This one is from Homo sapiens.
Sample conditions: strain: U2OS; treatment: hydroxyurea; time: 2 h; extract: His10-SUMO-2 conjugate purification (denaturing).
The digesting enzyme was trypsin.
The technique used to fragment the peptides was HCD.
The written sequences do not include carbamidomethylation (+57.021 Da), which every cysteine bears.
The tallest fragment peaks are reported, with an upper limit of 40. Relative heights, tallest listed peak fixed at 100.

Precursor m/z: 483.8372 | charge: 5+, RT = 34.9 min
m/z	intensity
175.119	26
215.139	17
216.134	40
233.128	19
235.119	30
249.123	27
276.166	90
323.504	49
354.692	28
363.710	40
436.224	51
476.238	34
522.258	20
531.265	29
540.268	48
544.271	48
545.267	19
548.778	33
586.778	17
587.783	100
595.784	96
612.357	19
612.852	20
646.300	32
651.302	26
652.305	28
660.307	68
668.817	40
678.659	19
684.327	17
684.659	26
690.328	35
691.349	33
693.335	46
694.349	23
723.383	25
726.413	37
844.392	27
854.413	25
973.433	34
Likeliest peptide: MSKPHLHETEEQPYFRETR
Confidence: confident
Mods: none; Calculated mass: 2414.1437 Da; Error: +2.4 ppm; Explained intensity: 60%; Bond coverage: 9 of 18; Species: Homo sapiens; Neutral mass: 2414.150 Da; Residues the ladder does not order: M1-K3, P4-T9, F15-E17
Interpreted peaks: 175.119: y1; 216.134: SK internal; 235.119: PH internal; 276.166: y2; 323.504: y7^3+; 354.692: y5^2+; 436.224: y6^2+; 476.238: y7-NH3^2+; 522.258: b9-H2O^2+; 531.265: b9^2+; 540.268: y8-NH3^2+; 548.778: y8^2+; 586.778: b10-H2O^2+; 595.784: b10^2+; 651.302: b11-H2O^2+; 660.307: b11^2+; 668.817: y10-H2O^2+; 690.328: y16^3+; 691.349: y5-NH3; 693.335: PYFRE internal; 854.413: y6-NH3